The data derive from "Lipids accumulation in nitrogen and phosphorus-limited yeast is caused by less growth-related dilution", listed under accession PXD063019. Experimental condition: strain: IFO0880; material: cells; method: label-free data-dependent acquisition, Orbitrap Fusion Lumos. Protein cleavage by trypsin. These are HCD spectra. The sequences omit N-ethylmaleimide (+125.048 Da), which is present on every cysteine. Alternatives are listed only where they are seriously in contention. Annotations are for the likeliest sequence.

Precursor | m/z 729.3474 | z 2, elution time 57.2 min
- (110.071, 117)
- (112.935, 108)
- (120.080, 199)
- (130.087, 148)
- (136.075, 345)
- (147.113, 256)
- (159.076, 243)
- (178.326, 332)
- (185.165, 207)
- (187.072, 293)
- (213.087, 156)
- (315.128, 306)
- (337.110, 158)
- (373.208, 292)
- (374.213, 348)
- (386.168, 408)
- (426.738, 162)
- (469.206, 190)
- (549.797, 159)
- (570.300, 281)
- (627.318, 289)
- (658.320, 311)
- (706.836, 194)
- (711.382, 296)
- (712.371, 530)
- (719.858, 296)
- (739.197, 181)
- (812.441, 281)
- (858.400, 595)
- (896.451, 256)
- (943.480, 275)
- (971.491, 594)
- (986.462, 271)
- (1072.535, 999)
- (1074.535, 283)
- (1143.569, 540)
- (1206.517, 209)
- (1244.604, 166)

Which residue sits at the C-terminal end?
K (lysine).

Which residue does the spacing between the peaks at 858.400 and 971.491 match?
Here the gap is 113.091, a match for leucine or isoleucine (L/I) with its residue mass of 113.084.

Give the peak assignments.
147.113 y1 +K
658.320 y5
858.400 y7 +EA
971.491 y8 +L
1072.535 y9 +T
1143.569 y10 +A
187.072 b2 +DA
315.128 b3 +Q
386.168 b4 +A
130.087 y1-17
627.318 y11-18^2+
469.206 b5-18
159.076 a2
136.075 Y immonium

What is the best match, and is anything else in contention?
#1 DAQATLEAYANYK | 0.99